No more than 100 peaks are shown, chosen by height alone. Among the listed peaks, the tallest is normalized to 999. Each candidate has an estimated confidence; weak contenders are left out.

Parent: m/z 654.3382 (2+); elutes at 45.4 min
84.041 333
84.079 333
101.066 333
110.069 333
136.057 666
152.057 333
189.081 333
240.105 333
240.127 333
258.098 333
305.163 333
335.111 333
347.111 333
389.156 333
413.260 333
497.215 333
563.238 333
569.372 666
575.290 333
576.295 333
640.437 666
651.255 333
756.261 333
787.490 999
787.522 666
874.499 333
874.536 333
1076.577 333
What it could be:
- SSGDSSFAPILAR: probable
Chemical formula: C56H90N16O20
Calculated mass: 1306.6517 Da
Error: +7.7 ppm
Explained intensity: 21%
Cleavages seen: 4 of 12
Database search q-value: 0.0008
Protein match: 2-dehydro-3-deoxyphosphooctonate aldolase (kdsA, P56060)
Precursor neutral mass: 1306.662 Da
Residues whose order the peaks leave open: S1-G3, D4-S5, F7-A8, P9-R13
Fragment assignments:
569.372 → y5
787.490 → y7
874.499 → y8
1076.577 → y10

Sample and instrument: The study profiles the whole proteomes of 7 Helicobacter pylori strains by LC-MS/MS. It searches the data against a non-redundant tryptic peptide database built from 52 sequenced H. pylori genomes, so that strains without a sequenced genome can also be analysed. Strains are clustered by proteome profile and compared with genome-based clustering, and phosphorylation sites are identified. Sample details: organism: Helicobacter pylori. Protease: trypsin.